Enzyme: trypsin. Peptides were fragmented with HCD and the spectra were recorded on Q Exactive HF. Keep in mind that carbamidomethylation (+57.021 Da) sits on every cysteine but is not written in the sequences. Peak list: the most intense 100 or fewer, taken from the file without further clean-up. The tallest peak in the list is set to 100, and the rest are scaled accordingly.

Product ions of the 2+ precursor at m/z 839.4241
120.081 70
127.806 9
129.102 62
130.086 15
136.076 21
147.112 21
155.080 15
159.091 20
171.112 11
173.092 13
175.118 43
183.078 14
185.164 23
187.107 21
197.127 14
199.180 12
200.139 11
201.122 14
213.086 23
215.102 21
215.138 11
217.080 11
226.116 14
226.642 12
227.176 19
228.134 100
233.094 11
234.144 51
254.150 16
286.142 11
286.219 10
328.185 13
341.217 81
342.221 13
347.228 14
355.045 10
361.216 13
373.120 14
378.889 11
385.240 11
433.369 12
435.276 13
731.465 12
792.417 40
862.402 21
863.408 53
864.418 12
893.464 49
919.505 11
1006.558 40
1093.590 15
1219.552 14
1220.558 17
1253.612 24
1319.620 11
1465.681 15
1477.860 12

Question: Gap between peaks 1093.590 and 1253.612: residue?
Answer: Difference 160.022, in line with cysteine (C) with carbamidomethylation (residue mass 160.031).

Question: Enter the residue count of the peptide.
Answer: Residue count: 14.

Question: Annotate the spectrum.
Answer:
175.118,y1
435.276,y3
792.417,y6
893.464,y7
1006.558,y8
1093.590,y9
1253.612,y10
1465.681,y12
185.164,a2
120.081,immonium F

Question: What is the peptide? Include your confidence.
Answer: VIPDCSLTLEDFLR
Conf.: confident, 99%